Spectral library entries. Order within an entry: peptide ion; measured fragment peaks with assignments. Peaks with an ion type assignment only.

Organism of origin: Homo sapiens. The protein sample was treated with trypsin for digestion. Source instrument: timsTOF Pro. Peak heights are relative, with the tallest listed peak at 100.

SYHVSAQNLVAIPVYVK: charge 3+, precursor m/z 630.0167
310.2150	3	internal IPV
360.1940	21	internal PVY
370.1547	3	b3-H2O
378.1753	3	b7-H2O++
378.6681	6	b7-NH3++
387.1832	5	b7++
388.1625	13	b3
409.2480	13	y3
435.6947	8	b8-NH3++
444.2041	13	b8++
459.2633	5	internal PVYV
487.2332	16	b4
500.7468	16	b9++
550.2799	4	b10++
556.2527	5	b5-H2O
574.2626	12	b5
605.3649	64	y5
627.2885	9	b6-H2O
645.2966	8	b6
718.4505	27	y6
773.3613	36	b7
789.4858	100	y7
859.4060	11	a8
870.3740	3	b8-NH3
887.3988	70	b8
888.5526	46	y8
983.4536	4	b9-NH3
1000.4810	30	b9
1099.5481	3	b10
1170.5924	6	b11
Confidence in the match: confident, 99%

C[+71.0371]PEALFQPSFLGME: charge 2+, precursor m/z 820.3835
279.1035	10	y2
318.1837	6	internal FLG
336.1255	9	y3
431.2027	5	y4-H2O
445.2448	7	internal PSFL
449.2066	24	y4
472.1891	13	b4
502.2652	16	internal PSFLG
557.2759	18	a5
578.2579	5	y5-H2O
585.2703	36	b5
596.2728	23	y5
633.3050	10	internal PSFLGM
686.3464	11	internal PEALFQ
704.3476	5	a6
732.3392	31	b6
780.3564	52	y7
811.3707	5	parent-H2O++
832.4017	15	a7
860.3958	100	b7
908.4265	5	y8
1026.4661	14	b9-H2O
1044.4755	16	b9
1174.5309	4	b10-NH3
1191.5460	29	b10
1304.6344	6	b11
1361.6472	13	b12
Confidence in the match: confident, 99%